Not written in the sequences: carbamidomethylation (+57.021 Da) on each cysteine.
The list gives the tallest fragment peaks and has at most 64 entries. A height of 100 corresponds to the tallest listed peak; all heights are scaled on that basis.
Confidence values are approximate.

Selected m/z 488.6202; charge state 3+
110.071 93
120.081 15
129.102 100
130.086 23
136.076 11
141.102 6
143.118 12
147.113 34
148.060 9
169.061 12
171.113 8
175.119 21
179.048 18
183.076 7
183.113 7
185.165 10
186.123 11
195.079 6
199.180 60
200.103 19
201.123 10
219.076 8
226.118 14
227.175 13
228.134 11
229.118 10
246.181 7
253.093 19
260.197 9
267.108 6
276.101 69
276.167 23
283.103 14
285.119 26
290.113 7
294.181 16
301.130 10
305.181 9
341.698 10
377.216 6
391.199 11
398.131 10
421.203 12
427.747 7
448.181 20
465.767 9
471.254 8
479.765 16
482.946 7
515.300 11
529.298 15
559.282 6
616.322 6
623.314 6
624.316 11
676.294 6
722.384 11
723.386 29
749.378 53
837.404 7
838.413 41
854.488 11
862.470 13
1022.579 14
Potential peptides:
* KANKPAPNHVIFK [0.99]
Modified residues: none
Elemental formula: C68H110N20O16
Calculated monoisotopic mass: 1462.8409 Da
Mass error: -1.4 ppm
Explained intensity: 33%
Bonds covered: 6 of 12
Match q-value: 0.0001
Species: Bos taurus
Observed mass: 1462.839 Da
Order not fixed by the main ion series: K1-K4, P5-A6, P7-H9
Labelled peaks: {"y1-18": 129.102, "imm. H": 110.071, "y1": 147.113, "y1-17": 130.086, "b9^2": 479.765, "y2": 294.181, "b10^2": 529.298, "imm. F": 120.081, "y9": 1022.579, "y7": 854.488, "b9-17^2": 471.254, "precursor-17^3": 482.946, "y7^2": 427.747, "b2-17": 183.113, "internal PAPNHV": 616.322}

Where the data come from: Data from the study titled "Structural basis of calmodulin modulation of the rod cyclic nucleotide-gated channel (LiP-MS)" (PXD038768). Sample organism: Bos taurus. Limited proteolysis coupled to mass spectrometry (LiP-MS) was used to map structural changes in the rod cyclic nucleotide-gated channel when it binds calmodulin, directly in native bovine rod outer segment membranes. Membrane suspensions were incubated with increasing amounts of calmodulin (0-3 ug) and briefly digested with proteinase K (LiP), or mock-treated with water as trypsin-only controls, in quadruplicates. Rod outer segments in LiP buffer, calmodulin titration, 5 min proteinase K or water, boiled, deoxycholate, TCEP/iodoacetamide, trypsin/Lys-C, C18 cleanup; Easy-nLC 1200 C18 120 min gradient, Orbitrap Exploris 480, 41-window DIA; pooled DDA for library. Recorded for this sample: material: rod outer segment membranes. The digesting enzyme was trypsin. Setup: Orbitrap Exploris 480, HCD.